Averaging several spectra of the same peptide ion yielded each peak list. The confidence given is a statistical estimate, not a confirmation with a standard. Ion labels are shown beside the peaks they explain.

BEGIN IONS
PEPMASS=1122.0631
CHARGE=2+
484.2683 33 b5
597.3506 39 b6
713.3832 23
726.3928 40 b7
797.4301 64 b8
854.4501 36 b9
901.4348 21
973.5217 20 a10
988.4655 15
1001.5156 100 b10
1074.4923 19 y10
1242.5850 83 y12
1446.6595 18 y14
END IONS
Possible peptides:
#1 LGVDVIEAGFPASSPDDLDAVR (confidence 90%)
Calculated monoisotopic mass: 2242.1117 Da; Order not fixed by the main ion series: L1-V5, P11-A12, S13-R22

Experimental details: The sample was taken from Zea mays. The method of fragmentation was CID.